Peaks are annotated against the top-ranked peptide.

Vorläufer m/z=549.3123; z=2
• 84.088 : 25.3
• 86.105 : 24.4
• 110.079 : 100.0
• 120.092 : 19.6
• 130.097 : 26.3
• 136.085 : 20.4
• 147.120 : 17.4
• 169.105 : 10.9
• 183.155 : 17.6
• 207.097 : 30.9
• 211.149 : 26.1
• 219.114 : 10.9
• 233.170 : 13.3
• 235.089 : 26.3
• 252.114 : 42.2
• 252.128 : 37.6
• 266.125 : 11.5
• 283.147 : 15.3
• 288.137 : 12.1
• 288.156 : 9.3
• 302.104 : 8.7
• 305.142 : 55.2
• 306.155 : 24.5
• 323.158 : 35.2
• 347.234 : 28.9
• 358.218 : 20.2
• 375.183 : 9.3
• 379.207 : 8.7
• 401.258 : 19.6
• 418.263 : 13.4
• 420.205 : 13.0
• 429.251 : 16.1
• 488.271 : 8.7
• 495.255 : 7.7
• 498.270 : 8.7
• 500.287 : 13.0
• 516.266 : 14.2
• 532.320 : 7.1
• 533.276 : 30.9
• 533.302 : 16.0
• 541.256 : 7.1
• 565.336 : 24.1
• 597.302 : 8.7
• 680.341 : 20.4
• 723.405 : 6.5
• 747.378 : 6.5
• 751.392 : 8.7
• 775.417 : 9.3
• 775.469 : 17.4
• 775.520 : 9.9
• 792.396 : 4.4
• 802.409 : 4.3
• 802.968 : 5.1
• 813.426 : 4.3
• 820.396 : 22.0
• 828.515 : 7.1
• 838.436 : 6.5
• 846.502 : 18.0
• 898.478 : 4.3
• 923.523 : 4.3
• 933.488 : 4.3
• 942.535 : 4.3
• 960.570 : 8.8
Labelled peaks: 305.14 is b3-H2O+ | 347.23 is y3+ | 418.26 is y4+ | 420.21 is b4+ | 429.25 is APIF internal | 516.27 is b5-NH3+ | 533.28 is b5+ | 565.34 is y5+ | 680.34 is b6+ | 751.39 is b7+ | 775.47 is y7+ | 820.40 is b8-H2O+ | 838.44 is b8+ | 846.50 is y8+ | 933.49 is b9-H2O+ | 942.54 is y9-H2O+ | 960.57 is y9+
Likeliest peptide: HNAPIFASLK
Chance of being right: 0.99
Formula: C51H80N14O13; Calculated mass: 1096.6029 Da; Matched intensity: 29%; Protein match: Aspartate carbamoyltransferase catalytic subunit (pyrB, Q9ZM81); Species: Helicobacter pylori; Measured neutral mass: 1096.610 Da

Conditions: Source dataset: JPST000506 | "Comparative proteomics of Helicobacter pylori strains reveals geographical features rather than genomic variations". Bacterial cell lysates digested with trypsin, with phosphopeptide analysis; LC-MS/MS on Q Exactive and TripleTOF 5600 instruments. Sample details: organism: Helicobacter pylori. The digest was prepared with trypsin.